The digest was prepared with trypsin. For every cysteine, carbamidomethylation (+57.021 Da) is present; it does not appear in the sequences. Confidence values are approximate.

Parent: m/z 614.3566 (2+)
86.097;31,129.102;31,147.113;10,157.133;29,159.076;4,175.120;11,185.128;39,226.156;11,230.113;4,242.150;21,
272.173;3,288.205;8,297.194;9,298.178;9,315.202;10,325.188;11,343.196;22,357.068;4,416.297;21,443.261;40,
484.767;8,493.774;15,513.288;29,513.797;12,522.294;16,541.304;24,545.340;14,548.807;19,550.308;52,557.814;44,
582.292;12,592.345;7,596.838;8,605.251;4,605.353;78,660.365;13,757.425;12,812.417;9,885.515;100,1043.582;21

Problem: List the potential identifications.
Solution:
  IAGTPKDEIRK (very high, 99%)

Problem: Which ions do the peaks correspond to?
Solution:
* 885.515 = y7
* 605.353 = precursor-18^2
* 557.814 = y10^2
* 443.261 = y7^2
* 185.128 = b2
* 129.102 = y1-18
* 86.097 = L/I immonium
* 157.133 = a2
* 513.288 = y9-18^2
* 541.304 = b10^2
* 343.196 = b4
* 1043.582 = y9
* 242.150 = b3
* 416.297 = y3
* 548.807 = y10-18^2
* 522.294 = y9^2
* 545.340 = y4
* 660.365 = y5
* 325.188 = b4-18
* 226.156 = internal PK
* 315.202 = a4
* 147.113 = y1
* 812.417 = b8
* 159.076 = internal GT
* 230.113 = internal AGT

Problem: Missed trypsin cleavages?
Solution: Missed sites: 2, after K6 and R10.

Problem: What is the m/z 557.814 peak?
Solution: What appears at m/z 557.814 is y10^2, namely the last 10 residues (AGTPKDEIRK), charge 2+.